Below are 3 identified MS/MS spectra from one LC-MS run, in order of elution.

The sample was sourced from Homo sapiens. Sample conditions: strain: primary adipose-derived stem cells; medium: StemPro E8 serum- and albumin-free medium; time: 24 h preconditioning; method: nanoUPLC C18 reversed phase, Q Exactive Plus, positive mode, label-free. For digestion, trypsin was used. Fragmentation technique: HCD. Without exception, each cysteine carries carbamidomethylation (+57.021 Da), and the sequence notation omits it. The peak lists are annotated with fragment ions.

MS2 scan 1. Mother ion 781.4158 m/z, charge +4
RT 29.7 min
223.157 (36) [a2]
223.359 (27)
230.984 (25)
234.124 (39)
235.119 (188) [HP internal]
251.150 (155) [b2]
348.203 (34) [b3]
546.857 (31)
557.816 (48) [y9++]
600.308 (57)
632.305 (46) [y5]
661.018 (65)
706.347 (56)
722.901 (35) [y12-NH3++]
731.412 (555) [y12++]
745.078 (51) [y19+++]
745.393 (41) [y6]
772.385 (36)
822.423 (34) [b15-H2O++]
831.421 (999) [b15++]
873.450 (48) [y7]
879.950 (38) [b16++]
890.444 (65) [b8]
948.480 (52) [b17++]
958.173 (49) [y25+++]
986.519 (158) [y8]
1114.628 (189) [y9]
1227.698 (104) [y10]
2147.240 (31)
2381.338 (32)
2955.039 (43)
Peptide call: IHPDGRVDGVREKSDPHIKLQLQAEER, highly likely
Bond coverage: 11 of 26
Protein: Fibroblast growth factor 2 (FGF2, P09038)

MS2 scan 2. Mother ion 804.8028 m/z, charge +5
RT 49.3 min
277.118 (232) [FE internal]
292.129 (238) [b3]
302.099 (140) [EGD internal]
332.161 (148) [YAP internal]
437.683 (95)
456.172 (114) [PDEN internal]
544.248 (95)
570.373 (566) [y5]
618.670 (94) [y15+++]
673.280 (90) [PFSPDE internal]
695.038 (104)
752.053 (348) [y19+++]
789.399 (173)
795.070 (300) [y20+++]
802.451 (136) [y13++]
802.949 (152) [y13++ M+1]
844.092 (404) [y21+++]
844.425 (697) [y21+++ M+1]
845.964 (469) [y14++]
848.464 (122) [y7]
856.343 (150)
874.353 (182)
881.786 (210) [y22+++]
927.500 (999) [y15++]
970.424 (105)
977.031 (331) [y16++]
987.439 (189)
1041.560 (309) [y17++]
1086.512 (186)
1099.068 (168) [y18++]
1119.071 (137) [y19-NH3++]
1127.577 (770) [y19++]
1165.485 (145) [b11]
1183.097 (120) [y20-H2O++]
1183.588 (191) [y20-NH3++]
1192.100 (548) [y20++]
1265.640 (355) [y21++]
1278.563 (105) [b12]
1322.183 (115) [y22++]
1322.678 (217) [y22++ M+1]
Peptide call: GYAPFSPDENSLVLFEGDEVYSTIRKQEYN(deam)GKIPR, highly likely
Bond coverage: 15 of 34
Protein: Semaphorin-7A (SEMA7A, O75326)

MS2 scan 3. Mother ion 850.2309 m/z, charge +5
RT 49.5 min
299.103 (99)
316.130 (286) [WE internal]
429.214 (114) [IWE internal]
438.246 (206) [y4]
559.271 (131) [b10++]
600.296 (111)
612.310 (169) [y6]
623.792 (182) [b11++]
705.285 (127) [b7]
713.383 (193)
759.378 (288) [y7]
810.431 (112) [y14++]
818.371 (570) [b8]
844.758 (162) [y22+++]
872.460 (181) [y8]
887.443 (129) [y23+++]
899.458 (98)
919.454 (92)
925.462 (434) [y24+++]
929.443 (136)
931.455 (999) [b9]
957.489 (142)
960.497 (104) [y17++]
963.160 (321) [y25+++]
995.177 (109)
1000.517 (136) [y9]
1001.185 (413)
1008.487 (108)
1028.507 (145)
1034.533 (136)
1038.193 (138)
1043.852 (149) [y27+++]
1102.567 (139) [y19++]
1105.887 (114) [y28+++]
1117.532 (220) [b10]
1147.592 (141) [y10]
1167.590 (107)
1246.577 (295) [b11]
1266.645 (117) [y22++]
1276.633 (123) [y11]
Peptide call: SMGGKEDLIWELLNQAQEHFGKDKSKEFQLFSSPHGK as its M+1 isotope, highly likely
Bond coverage: 19 of 36
Protein: Serotransferrin (TF, P02787)